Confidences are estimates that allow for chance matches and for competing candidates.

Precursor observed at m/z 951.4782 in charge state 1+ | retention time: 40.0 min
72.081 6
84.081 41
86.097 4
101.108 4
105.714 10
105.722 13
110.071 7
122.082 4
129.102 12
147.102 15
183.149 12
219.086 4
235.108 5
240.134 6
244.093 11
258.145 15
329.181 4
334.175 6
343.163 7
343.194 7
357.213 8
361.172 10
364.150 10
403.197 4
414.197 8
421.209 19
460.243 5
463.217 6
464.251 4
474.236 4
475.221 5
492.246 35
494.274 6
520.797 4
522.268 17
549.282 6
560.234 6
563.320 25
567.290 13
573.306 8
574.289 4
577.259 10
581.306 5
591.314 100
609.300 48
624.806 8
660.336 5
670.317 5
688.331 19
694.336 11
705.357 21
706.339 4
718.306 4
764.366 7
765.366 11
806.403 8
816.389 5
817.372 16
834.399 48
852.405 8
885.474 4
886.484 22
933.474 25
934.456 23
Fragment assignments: V immonium at 72.081, K-NH3 immonium at 84.081, a1 at 101.108, internal-YA at 235.108, internal-NE at 244.093, b2 at 258.145, internal-YAV at 334.175, y3-H2O at 343.163, y3 at 361.172, internal-EYA at 364.150, internal-AVNE at 414.197, b3 at 421.209, y4 at 460.243, internal-EYAV at 463.217, a4 at 464.251, b4-H2O at 474.236, b4-NH3 at 475.221, b4 at 492.246, a5 at 563.320, b5-H2O at 573.306, b5-NH3 at 574.289, b5 at 591.314, b6-NH3 at 688.331, y6 at 694.336, b6 at 705.357, a7 at 806.403, b7-H2O at 816.389, b7-NH3 at 817.372, b7 at 834.399, p-H2O at 933.474, p-NH3 at 934.456
Proposed peptides:
1. KEYAVNEV 99%
Mods: none
Theoretical neutral mass: 950.4709 Da
Precursor error: +0.0 ppm
Bond coverage: 6 of 7
Measured neutral mass: 950.471 Da

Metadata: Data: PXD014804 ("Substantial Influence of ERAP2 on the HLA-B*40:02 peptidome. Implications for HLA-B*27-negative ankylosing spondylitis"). Species: Homo sapiens. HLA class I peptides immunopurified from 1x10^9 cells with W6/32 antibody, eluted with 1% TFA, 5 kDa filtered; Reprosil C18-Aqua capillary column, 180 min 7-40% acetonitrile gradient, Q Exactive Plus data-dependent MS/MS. Experimental condition: strain: HMy2.C1R transfected with HLA-B*40:02; material: B lymphoblastoid cells; extract: HLA class I-bound peptides (W6/32 immunoaffinity, acid elution). A protease was not used on the sample before the peptides were measured. For these spectra the fragmentation method was HCD.